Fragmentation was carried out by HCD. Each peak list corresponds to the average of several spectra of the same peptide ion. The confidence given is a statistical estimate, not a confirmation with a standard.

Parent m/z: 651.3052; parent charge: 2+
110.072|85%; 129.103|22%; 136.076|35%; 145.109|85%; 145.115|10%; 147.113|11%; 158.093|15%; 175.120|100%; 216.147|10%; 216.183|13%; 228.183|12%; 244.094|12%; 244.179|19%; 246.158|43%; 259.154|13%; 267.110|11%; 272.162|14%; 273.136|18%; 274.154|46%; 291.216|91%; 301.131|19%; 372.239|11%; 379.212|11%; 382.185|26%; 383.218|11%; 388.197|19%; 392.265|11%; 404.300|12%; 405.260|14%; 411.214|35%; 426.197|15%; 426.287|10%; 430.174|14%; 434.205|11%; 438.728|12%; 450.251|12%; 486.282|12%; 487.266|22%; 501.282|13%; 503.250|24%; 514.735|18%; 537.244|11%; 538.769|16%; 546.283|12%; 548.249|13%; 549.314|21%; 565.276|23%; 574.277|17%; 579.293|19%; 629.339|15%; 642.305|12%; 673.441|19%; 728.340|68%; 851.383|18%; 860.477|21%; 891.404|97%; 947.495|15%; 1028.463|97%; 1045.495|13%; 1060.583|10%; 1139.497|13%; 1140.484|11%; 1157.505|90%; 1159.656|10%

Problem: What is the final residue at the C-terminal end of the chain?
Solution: Arginine (R).

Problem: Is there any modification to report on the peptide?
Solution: Yes, report an iTRAQ 4-plex tag on the N-terminus.

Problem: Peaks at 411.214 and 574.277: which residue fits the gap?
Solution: The residue matching the gap of 163.063 is tyrosine (Y), residue mass 163.063.

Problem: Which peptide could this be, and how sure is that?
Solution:
1) [+144.1021]-EHYYNFER - 99%

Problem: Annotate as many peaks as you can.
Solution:
175.12  y1
891.40  y6
1028.46  y7
145.11  intact tag
110.07  imm. H
728.34  y5
274.15  b1
246.16  a1
136.08  imm. Y
411.21  b2
565.28  y4
301.13  int(HY)
514.74  y7 2+
273.14  int(HY-CO)
851.38  b5
574.28  b3
426.20  b5 2+
158.09  y1-NH3
548.25  y4-NH3
642.31  p-H2O 2+
546.28  a3
434.21  y3-NH3
383.22  a2

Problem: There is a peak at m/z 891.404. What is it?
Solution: m/z 891.404 is labelled y6, which refers to the last 6 residues (YYNFER), charge 1+.